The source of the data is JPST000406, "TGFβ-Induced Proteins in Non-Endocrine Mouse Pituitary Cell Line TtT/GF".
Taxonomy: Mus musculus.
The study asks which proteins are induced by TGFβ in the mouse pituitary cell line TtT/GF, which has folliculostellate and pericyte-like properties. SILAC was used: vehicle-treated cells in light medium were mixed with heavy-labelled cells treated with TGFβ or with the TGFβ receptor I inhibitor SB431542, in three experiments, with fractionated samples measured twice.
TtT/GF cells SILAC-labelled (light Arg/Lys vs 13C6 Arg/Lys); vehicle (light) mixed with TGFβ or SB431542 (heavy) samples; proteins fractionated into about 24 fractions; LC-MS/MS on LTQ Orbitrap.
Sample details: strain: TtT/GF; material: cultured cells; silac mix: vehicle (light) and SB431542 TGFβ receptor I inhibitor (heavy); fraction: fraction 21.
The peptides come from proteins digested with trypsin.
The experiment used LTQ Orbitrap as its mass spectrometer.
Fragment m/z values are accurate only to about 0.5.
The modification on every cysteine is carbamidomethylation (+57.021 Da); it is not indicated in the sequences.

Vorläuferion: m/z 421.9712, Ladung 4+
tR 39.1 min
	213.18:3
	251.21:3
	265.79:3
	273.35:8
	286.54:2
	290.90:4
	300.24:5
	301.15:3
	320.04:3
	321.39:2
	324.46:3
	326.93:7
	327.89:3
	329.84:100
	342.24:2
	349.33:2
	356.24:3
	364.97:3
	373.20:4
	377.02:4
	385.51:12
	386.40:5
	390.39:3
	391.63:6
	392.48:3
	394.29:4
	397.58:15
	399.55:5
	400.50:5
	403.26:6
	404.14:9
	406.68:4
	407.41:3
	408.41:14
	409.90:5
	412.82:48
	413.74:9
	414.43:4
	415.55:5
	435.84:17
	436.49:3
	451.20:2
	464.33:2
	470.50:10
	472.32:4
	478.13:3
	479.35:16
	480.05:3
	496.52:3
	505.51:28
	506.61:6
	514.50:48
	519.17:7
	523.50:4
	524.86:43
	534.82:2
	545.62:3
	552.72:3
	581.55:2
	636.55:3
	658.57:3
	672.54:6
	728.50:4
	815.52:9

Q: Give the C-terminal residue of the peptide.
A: Arginine [R].

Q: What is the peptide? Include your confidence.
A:
- LYHWQSPDIHQVR(+6), probability 99%

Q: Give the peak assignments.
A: 329.84: y_5²⁺, 514.50: b_8²⁺, 524.86: y_12³⁺, 505.51: b_8-H2O²⁺, 435.84: y_7²⁺, 479.35: y_8²⁺, 408.41: y_3 or b_6²⁺, 470.50: y_11³⁺ or y_8-H2O²⁺, 815.52: b_6, 273.35: y_4²⁺, 728.50: b_5, 414.43: b_3, 658.57: y_5

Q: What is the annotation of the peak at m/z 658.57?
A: m/z 658.57 is identified as y_5, representing the last 5 residues (IHQVR), charge 1+.